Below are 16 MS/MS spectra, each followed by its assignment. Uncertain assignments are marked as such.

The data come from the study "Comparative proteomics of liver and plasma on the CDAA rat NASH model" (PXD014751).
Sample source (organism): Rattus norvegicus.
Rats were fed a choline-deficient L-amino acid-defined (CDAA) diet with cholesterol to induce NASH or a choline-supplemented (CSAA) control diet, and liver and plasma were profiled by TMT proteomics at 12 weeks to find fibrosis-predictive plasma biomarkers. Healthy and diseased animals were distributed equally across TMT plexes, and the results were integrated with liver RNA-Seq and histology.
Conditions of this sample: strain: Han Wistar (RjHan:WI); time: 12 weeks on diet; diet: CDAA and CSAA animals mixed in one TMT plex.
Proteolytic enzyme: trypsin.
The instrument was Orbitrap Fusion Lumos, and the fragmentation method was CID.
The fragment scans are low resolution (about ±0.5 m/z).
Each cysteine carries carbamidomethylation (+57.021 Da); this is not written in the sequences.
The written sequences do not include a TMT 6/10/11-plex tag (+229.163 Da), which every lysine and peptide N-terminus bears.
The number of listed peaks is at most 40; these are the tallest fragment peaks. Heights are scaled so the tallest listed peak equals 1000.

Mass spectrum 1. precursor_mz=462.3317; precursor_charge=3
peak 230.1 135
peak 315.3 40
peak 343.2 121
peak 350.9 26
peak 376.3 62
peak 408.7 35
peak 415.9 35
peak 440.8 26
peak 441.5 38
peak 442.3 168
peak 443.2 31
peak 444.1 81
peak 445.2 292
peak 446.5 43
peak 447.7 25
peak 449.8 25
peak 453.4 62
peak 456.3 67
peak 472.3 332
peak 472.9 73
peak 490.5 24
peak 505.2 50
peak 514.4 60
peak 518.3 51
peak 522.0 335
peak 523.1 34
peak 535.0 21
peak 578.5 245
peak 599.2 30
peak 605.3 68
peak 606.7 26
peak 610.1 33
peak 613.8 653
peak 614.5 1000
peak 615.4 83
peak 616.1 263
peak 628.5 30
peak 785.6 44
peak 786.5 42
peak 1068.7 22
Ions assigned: nothing assigned
Peptide call: unknown

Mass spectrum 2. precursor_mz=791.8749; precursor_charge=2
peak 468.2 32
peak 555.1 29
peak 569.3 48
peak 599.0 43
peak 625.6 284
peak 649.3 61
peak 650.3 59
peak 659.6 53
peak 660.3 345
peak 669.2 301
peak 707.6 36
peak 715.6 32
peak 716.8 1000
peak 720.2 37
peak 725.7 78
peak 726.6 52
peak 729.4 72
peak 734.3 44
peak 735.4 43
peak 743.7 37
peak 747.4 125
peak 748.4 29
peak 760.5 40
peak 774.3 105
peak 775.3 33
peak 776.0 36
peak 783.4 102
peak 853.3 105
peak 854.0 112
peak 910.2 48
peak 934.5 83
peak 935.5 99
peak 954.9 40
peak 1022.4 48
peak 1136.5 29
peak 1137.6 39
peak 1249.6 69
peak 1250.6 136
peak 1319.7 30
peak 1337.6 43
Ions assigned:
m/z 649.3: y6
m/z 734.3: b4
m/z 934.5: b6
m/z 1136.5: b8
m/z 1249.6: b9
m/z 1319.7: b10-17
Peptide call: DCTQSLSDLSLD, 0.85; else another sequence or form, 0.15
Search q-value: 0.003

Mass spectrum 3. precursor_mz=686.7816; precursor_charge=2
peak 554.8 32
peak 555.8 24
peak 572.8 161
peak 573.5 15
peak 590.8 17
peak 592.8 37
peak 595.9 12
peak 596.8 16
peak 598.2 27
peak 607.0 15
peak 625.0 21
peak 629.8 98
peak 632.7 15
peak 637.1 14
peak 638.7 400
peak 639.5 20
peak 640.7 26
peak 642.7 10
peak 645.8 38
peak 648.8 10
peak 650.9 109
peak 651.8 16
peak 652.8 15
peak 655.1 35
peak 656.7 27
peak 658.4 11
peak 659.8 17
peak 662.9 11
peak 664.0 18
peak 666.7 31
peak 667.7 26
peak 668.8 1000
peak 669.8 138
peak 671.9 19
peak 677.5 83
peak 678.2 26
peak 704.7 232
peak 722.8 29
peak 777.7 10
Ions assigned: nothing assigned
Peptide call: unassigned

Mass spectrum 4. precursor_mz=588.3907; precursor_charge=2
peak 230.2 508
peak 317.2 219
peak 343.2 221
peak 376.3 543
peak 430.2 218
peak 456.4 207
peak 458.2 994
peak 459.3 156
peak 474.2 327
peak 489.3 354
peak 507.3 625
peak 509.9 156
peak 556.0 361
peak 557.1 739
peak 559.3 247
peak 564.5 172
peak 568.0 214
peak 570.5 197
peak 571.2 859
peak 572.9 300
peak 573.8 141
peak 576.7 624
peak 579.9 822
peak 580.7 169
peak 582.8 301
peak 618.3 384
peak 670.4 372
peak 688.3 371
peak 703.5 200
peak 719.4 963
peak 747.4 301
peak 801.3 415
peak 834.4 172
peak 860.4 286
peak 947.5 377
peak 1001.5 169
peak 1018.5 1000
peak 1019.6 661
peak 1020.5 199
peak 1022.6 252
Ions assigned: nothing assigned
Peptide call: unidentified

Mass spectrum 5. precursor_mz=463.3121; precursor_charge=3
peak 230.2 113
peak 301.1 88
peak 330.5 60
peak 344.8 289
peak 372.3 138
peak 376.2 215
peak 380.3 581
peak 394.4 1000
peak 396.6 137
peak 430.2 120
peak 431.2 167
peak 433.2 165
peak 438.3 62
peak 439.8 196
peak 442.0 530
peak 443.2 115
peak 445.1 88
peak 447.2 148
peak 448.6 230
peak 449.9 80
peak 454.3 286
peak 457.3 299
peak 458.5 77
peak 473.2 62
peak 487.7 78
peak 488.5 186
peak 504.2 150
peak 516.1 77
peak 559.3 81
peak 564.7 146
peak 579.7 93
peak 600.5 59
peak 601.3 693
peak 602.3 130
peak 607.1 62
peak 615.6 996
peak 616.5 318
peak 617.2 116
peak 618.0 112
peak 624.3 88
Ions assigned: nothing assigned
Peptide call: unknown

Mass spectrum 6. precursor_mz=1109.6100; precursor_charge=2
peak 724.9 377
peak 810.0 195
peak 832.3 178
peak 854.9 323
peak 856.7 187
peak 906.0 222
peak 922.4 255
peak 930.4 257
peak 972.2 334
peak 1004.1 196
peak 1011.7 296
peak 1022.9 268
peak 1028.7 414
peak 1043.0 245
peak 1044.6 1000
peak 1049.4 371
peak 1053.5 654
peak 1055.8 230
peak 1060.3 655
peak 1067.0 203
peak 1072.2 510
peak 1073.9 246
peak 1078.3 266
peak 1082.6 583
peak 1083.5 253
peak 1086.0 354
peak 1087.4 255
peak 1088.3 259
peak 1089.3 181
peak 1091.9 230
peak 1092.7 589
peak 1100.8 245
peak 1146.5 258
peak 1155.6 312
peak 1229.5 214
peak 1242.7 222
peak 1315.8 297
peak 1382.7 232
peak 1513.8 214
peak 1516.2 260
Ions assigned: nothing assigned
Peptide call: no peptide assigned

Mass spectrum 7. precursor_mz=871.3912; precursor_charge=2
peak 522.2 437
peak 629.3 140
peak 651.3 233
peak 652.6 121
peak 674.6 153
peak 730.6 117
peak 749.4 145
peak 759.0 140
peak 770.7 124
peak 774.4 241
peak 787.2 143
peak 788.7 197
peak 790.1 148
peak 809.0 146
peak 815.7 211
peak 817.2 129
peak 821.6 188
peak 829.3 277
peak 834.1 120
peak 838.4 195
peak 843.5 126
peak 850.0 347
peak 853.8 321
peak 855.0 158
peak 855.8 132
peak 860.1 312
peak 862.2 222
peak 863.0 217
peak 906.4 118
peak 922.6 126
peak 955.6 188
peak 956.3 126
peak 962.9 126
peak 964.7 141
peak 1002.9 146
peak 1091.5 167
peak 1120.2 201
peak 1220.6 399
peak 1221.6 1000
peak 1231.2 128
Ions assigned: nothing assigned
Peptide call: unknown

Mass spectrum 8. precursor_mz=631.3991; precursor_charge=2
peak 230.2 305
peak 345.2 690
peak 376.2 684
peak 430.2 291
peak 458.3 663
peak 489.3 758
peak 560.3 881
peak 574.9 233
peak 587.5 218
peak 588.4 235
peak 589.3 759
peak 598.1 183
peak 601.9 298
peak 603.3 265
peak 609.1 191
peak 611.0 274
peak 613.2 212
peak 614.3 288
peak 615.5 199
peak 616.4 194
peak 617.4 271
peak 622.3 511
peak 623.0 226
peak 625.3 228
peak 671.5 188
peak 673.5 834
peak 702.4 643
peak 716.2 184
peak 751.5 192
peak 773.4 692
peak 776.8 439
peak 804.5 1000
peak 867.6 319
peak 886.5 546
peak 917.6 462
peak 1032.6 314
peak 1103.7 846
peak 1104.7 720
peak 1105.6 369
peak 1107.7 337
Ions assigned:
m/z 376.2: y1
m/z 489.3: y2
m/z 560.3: y3
m/z 673.5: y4
m/z 804.5: y5
m/z 917.6: y6
m/z 345.2: b1
m/z 458.3: b2
m/z 589.3: b3
m/z 702.4: b4
m/z 773.4: b5
m/z 886.5: b6
m/z 430.2: a2
m/z 622.3: prec-18^2+
Peptide call: DIMLALK, 0.95
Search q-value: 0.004

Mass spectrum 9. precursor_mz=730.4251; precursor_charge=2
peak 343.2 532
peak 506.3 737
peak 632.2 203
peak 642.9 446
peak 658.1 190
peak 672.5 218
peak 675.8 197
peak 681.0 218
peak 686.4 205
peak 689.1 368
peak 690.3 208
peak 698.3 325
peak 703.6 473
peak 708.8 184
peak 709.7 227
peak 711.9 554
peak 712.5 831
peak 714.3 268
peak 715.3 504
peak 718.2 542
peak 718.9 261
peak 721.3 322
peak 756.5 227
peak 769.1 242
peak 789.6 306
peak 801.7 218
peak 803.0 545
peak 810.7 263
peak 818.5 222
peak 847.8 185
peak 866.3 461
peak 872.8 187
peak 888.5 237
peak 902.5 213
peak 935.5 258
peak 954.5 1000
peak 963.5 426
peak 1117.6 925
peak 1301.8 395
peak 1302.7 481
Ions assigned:
m/z 954.5: y9
m/z 1117.6: y10
m/z 343.2: b1
m/z 506.3: b2
m/z 902.5: b6
m/z 714.3: b4-18
m/z 721.3: prec-18^2+
Peptide call: LYPEGLAQLAR, 0.60; else another sequence or form, 0.40

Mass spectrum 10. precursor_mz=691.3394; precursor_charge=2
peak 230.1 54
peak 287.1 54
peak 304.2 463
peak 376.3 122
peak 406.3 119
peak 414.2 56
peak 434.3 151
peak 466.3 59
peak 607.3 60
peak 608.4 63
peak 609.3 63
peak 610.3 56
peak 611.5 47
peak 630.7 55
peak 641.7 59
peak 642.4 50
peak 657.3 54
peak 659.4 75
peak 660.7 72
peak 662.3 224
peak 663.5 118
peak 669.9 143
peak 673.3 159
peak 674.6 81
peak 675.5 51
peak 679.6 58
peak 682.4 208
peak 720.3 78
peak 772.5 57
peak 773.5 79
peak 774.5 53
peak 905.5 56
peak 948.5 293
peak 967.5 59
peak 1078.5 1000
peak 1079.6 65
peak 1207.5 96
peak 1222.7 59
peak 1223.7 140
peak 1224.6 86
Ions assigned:
m/z 304.2: y2
m/z 720.3: y6
m/z 948.5: y8
m/z 434.3: b2
m/z 662.3: b4
m/z 1078.5: b8
m/z 1207.5: b9
m/z 406.3: a2
m/z 682.4: prec-18^2+
m/z 663.5: b4 13C
m/z 1079.6: b8 13C
Peptide call: GFPMPGFDER, 0.65; else another sequence or form, 0.35

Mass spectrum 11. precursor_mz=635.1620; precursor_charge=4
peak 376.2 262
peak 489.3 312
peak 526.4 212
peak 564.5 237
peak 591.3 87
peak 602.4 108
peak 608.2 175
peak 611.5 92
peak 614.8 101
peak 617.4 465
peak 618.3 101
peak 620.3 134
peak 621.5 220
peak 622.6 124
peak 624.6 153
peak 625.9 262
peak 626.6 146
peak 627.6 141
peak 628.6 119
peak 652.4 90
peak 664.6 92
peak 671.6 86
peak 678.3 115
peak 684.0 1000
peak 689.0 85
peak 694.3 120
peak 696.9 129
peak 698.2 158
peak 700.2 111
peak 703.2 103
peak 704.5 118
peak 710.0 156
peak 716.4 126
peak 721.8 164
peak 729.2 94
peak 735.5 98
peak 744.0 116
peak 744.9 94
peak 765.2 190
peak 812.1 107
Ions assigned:
m/z 376.2: y1
m/z 489.3: y2
m/z 602.4: y3
m/z 716.4: y4
m/z 744.0: y9^2+
m/z 526.4: b8^2+ or a3
Peptide call: NIPGITLLNVSKLNILK, 0.80; else another sequence or form, 0.20

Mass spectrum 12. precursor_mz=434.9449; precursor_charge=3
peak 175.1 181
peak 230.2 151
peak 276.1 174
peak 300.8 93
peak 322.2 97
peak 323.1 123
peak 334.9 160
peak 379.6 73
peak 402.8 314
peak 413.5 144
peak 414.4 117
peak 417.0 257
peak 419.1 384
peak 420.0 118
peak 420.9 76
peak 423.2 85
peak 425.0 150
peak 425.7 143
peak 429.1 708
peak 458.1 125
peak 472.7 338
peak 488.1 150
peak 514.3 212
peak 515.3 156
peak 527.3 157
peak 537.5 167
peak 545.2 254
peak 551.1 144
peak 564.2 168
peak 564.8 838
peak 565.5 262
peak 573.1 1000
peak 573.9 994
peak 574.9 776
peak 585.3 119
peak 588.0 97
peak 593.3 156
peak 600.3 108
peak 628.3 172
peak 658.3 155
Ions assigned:
m/z 175.1: y1
m/z 379.6: y4^2+
m/z 423.2: y5^2+
m/z 458.1: b2
m/z 545.2: b3
m/z 658.3: b4
m/z 564.8: b6^2+
m/z 514.3: y2-18
m/z 527.3: b3-18
m/z 429.1: prec-18^3+
Peptide call: NNSIIKR, 0.40; else NNSILKR, 0.15; else another sequence or form, 0.45

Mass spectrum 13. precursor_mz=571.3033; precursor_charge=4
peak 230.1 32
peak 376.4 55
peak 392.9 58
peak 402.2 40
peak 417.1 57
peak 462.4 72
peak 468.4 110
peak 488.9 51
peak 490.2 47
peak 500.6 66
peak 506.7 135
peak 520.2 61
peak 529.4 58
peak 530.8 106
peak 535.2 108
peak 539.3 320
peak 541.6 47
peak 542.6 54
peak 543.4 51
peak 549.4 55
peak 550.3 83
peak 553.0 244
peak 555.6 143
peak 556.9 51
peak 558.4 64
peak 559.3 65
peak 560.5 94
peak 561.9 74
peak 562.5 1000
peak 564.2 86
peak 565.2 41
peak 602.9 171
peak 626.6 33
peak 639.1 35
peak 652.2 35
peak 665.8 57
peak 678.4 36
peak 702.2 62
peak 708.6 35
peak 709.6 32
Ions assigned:
m/z 417.1: y3
m/z 564.2: y4
m/z 678.4: y5
m/z 539.3: y9^2+
m/z 602.9: b6^2+
m/z 468.4: b8^3+
m/z 506.7: b9^3+
m/z 530.8: y9-18^2+
m/z 565.2: y4 13C
Peptide call: KHFEGFPTDSNFELR, 0.80; else another sequence or form, 0.20

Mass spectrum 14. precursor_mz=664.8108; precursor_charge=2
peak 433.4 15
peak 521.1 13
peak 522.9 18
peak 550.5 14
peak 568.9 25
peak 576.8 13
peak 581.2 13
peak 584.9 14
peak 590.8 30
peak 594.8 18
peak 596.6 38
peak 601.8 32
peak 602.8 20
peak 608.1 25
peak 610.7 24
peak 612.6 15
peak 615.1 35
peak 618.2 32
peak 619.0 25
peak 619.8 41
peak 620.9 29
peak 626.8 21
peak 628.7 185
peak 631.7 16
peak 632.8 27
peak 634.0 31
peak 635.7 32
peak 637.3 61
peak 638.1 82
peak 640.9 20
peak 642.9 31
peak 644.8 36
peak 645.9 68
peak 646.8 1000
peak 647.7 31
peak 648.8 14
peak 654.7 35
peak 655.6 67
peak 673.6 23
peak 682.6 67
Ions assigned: nothing assigned
Peptide call: unknown

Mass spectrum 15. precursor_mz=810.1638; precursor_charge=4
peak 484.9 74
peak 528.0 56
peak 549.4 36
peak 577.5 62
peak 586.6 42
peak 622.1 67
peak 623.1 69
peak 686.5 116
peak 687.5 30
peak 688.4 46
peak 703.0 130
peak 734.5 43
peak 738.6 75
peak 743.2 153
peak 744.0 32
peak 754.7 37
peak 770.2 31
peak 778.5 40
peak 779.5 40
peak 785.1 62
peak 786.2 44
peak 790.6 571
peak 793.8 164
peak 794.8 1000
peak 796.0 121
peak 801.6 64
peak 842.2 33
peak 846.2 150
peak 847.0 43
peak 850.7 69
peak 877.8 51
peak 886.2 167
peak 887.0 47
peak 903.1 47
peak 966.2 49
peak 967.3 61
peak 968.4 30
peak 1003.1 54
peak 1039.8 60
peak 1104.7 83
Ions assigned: nothing assigned
Peptide call: no peptide assigned

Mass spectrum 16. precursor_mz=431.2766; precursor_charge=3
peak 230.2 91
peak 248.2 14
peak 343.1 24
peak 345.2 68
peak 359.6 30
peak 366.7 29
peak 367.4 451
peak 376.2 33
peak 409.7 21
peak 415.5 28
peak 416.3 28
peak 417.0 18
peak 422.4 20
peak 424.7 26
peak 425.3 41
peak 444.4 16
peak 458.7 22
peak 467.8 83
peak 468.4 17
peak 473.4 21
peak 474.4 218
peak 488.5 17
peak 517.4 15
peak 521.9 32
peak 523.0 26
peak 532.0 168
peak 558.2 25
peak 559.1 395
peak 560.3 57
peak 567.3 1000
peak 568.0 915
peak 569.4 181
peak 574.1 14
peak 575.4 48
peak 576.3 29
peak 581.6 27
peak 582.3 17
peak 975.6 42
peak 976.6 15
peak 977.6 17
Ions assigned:
m/z 376.2: y1
m/z 366.7: y4^2+
m/z 975.6: y6
m/z 473.4: b2
m/z 458.7: b6^2+
m/z 425.3: prec-18^3+
m/z 976.6: y6 13C
Peptide call: SRSVTRK, 0.35; else RSSTVRK, 0.15; else RSSSLRK, 0.15; else another sequence or form, 0.35